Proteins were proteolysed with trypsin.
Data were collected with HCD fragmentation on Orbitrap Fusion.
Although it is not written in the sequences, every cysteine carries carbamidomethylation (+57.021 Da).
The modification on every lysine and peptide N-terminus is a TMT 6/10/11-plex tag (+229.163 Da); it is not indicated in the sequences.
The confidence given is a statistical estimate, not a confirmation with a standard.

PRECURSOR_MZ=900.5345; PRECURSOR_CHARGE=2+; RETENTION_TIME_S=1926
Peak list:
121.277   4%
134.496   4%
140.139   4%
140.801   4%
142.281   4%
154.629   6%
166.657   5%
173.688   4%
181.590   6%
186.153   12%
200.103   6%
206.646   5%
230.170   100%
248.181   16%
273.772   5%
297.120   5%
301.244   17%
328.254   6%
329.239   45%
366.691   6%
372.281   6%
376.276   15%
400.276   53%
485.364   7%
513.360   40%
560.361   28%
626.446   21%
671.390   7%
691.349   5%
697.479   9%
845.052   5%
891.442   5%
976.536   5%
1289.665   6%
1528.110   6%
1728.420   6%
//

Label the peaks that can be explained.
376.276,y1
560.361,y3
329.239,b1
400.276,b2
513.360,b3
626.446,b4
697.479,b5
671.390,y4-NH3
301.244,a1
372.281,a2
485.364,a3
200.103,internal AQ
230.170,intact tag

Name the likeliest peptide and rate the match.
VALIAQTGEQPSK
Assignment confidence: confident, 99%

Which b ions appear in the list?
b1, b2, b3, b4 and b5.

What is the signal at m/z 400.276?
It is b2 at m/z 400.276: the first 2 residues (VA), charge 1+.